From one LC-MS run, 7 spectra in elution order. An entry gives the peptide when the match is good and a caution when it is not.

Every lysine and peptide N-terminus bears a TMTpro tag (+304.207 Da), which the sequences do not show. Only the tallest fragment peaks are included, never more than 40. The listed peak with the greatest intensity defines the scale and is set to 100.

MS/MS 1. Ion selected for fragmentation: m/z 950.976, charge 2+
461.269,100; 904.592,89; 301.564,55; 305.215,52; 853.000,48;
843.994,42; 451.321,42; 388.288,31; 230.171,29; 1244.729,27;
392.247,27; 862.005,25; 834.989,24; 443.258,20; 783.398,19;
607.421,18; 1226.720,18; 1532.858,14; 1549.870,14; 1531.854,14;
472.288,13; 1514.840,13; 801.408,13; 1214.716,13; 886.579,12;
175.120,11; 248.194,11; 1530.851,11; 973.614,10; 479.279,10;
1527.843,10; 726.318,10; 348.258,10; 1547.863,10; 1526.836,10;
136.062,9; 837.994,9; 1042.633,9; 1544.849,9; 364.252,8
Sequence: SS[+79.9663]PSSS[+79.9663]PSLRK
ID confidence: more likely than not, 75%
Other possibilities: SSPS[+79.9663]SS[+79.9663]PSLRK (less likely, 10%); SSPSS[+79.9663]S[+79.9663]PSLRK (less likely, 10%)
The site of the modification is ambiguous.
What each peak is, taking the likeliest candidate: b2-H3PO4+ at 461.269; y5+ at 904.592; tag ion at 305.215; y1+ at 451.321; y9-H3PO4+ at 1244.729; b1+ at 392.247; y2+ at 607.421; y5-H2O+ at 886.579; y6-H3PO4+ at 973.614; a1+ at 364.252

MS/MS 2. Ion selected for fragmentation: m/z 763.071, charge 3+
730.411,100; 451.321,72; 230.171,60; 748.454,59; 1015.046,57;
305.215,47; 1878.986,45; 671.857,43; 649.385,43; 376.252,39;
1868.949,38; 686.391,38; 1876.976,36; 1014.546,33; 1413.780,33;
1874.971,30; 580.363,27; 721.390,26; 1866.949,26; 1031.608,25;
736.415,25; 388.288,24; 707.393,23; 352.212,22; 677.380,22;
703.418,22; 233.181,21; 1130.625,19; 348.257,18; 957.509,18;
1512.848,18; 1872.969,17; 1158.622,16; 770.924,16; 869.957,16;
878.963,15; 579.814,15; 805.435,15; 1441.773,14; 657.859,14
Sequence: AGGGRPSSPSPSVVS[+79.9663]EK
ID confidence: almost certain, 99%
PTMs: phosphorylation on S15; Monoisotopic mass: 2286.1866 Da; Bond coverage: 8 of 16
What each peak is: precursor-H3PO4+++ at 730.411; y1+ at 451.321; y4-H3PO4+ at 748.454; tag ion at 305.215; b12++ at 671.857; y3-H3PO4+ at 649.385; b1+ at 376.252; b5-NH3+ at 686.391; a13+ at 1413.780; y2+ at 580.363; b13++ at 721.390; y7-H3PO4+ at 1031.608; b5++ at 352.212; b5+ at 703.418; a10+ at 1130.625; a1+ at 348.257; b8-NH3+ at 957.509; b10+ at 1158.622; b14++ at 770.924; b16-H3PO4++ at 869.957; b10++ at 579.814; b15-H3PO4++ at 805.435; b13+ at 1441.773

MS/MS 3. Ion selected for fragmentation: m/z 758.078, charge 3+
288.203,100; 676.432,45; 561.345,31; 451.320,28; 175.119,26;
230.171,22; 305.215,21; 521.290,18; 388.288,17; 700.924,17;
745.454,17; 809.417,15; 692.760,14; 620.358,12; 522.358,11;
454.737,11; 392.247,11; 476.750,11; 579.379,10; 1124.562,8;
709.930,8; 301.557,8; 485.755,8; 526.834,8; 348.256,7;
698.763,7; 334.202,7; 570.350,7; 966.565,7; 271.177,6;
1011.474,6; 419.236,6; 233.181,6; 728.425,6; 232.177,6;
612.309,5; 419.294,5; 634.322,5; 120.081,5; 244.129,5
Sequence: SEVKS[+79.9663]PLS[+79.9663]PGAK
ID confidence: almost certain, 99%
PTMs: phosphorylation on S5 and phosphorylation on S8; Monoisotopic mass: 2271.2099 Da; Bond coverage: 8 of 11
What each peak is: y4+ at 676.432; b5-H3PO4++ at 561.345; y1+ at 451.320; tag ion at 305.215; b2+ at 521.290; y5-H3PO4+ at 745.454; b3+ at 620.358; y2+ at 522.358; b1+ at 392.247; y3+ at 579.379; b4++ at 526.834

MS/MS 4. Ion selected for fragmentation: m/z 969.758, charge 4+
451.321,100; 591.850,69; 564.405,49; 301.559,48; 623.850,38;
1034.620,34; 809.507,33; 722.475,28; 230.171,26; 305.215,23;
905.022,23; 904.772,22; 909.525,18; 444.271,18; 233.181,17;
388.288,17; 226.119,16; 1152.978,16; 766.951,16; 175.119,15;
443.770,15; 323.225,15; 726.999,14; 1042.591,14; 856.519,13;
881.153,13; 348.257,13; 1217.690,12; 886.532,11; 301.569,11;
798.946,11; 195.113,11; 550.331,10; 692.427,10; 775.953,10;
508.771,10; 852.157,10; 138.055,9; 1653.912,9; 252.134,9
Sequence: M[+15.9949]NQLLSRT[+79.9663]PALS[+79.9663]PQRPLTTQQPQSGTLK
ID confidence: more likely than not, 75%
Other possibilities: M[+15.9949]NQLLS[+79.9663]RTPALS[+79.9663]PQRPLTTQQPQSGTLK (less likely, 10%)
The site of the modification is ambiguous.
What each peak is, taking the likeliest candidate: y1+ at 451.321; y2+ at 564.405; b8-H3PO4++ at 623.850; y7+ at 1034.620; y5+ at 809.507; y4+ at 722.475; tag ion at 305.215; y16++ at 1042.591; b5-CH4SO+ at 856.519; y20-H3PO4++ at 1217.690

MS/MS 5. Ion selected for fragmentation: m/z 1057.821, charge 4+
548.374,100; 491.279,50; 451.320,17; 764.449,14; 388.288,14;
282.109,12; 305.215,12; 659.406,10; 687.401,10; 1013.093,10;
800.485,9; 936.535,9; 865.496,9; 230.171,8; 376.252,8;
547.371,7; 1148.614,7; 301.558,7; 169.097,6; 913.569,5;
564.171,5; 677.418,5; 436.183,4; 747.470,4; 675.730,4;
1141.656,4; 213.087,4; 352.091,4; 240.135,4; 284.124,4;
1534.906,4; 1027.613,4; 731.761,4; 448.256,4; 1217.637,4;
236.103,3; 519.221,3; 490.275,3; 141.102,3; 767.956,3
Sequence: ADPVLLNNHSNLKPAPTVPAAPSS[+79.9663]PDATSEPK
ID confidence: highly likely, 85%
Other possibilities: ADPVLLNNHSNLKPAPTVPAAPS[+79.9663]SPDATSEPK (less likely, 10%)
The site of the modification is ambiguous.
PTMs: phosphorylation on S24; Monoisotopic mass: 4227.2398 Da; Bond coverage: 16 of 31
What each peak is, taking the likeliest candidate: y2+ at 548.374; b2+ at 491.279; y1+ at 451.320; y4+ at 764.449; tag ion at 305.215; y3-H2O+ at 659.406; b4+ at 687.401; b13++ at 1013.093; b5+ at 800.485; y6+ at 936.535; y5+ at 865.496; b1+ at 376.252; y8+ at 1148.614; internal PA at 169.097; b6+ at 913.569; internal PSS[+79.9663]PD at 564.171; y3+ at 677.418; internal SNLK at 747.470; b13+++ at 675.730; b8+ at 1141.656; internal DP at 213.087; internal PSS[+79.9663] at 352.091; internal PAA at 240.135; internal PDA at 284.124; b7+ at 1027.613; b15+++ at 731.761; y9-H3PO4+ at 1217.637; internal PA-CO at 141.102

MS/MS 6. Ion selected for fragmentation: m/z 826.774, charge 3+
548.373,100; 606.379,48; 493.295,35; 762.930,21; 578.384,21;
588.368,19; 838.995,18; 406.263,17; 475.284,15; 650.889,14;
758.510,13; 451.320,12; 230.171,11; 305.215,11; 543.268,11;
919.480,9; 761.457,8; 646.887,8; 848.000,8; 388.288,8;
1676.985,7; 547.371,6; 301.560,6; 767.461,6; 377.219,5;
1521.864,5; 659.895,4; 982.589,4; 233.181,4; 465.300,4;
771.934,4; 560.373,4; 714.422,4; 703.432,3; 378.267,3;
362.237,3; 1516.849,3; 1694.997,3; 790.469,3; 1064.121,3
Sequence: TSLPPIS[+79.9663]PGRYS[+79.9663]PIPK
ID confidence: almost certain, 98%
PTMs: phosphorylation on S7 and phosphorylation on S12; Monoisotopic mass: 2477.2982 Da; Bond coverage: 7 of 15
What each peak is: y2+ at 548.373; b3+ at 606.379; b2+ at 493.295; a3+ at 578.384; b3-H2O+ at 588.368; b1+ at 406.263; b2-H2O+ at 475.284; y9-H3PO4++ at 650.889; y4+ at 758.510; y1+ at 451.320; tag ion at 305.215; b10-H3PO4++ at 646.887; b7-H3PO4+ at 982.589; a2+ at 465.300; b4+ at 703.432; a1+ at 378.267

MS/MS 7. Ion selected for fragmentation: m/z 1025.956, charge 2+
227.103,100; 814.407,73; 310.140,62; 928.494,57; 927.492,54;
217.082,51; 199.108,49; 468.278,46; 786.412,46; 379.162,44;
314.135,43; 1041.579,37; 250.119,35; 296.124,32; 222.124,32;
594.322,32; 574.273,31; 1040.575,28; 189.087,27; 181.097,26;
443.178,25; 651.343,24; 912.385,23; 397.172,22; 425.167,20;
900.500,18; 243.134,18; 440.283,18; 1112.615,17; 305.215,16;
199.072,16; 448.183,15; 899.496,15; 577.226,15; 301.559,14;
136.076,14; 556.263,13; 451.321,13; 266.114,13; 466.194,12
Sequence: YGS[+79.9663]GYLLAST[+79.9663]PESEL
ID confidence: more likely than not, 75%
Other possibilities: YGS[+79.9663]GYLLAS[+79.9663]TPESEL (less likely, 20%)
The site of the modification is ambiguous.
What each peak is, taking the likeliest candidate: b5-H3PO4+ at 814.407; b6-H3PO4+ 13C at 928.494; b6-H3PO4+ at 927.492; b1+ at 468.278; internal PES at 314.135; internal PES-H2O at 296.124; b3-H3PO4+ at 594.322; y5+ at 574.273; b7-H3PO4+ at 1040.575; internal PESE at 443.178; b4-H3PO4+ at 651.343; b5+ at 912.385; y2-H2O+ at 243.134; a1+ at 440.283; tag ion at 305.215; immonium Y at 136.076; y5-H2O+ at 556.263

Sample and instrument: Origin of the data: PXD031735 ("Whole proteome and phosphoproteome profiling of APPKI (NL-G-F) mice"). organism=Mus musculus. The sample: material: brain. Digestion protease: trypsin. Tandem mass spectra were obtained on Q Exactive HF by means of HCD fragmentation.